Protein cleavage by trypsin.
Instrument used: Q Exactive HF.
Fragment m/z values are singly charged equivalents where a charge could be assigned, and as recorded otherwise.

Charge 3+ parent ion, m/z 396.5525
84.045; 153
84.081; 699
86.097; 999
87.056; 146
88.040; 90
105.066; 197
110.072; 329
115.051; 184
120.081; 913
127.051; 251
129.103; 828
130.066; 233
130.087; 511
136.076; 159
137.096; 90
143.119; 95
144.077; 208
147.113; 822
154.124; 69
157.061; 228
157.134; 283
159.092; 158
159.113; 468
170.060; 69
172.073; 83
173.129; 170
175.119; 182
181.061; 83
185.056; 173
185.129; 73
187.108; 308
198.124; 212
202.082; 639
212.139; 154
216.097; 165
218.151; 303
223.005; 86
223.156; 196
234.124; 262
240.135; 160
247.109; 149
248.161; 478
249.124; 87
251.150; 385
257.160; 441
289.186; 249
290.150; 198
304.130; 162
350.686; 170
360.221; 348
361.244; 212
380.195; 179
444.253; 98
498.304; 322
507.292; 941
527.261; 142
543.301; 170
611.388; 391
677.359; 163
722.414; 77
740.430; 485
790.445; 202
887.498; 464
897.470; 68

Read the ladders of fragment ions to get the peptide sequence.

Charge 3+ and m/z 396.5525 put the neutral mass of the precursor at 1186.636 Da.

y ladder as read from the C-terminus, with water plus a proton (19.018) as the base:
y1 147.113: +128.095 = K
y2 248.161: +101.048 = T
y3 361.244: +113.083 = L/I
y4 498.304: +137.060 = H
y5 611.388: +113.084 = L/I
y6 740.430: +129.042 = E
y7 887.498: +147.068 = F
The gap from the last y ion to the whole peptide (MH+) is 300.14, which corresponds to a gap that this step does not resolve

Putting the steps together: [gap 300.14]FELHLTK. This is not a full sequence. Mass does not tell L from I, so L stands for either.

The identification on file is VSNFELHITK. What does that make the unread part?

The gap of 300.14 is VSN, calculated 300.143.
Calculated mass 1186.635 Da; observed 1186.636 Da.

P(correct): 0.99
Ion assignments:
* 84.05 = Imm-E-H2O
* 84.08 = Imm-K-NH3
* 86.10 = Imm-L/I
* 87.06 = Imm-N
* 110.07 = Imm-H
* 120.08 = Imm-F
* 129.10 = y1-H2O
* 130.09 = y1-NH3
* 147.11 = y1
* 159.11 = a2
* 187.11 = b2
* 248.16 = y2
* 361.24 = y3
* 380.20 = int(ELH)
* 444.25 = y7^2+
* 498.30 = y4
* 527.26 = int(FELH)
* 611.39 = y5
* 722.41 = y6-H2O
* 740.43 = y6
* 887.50 = y7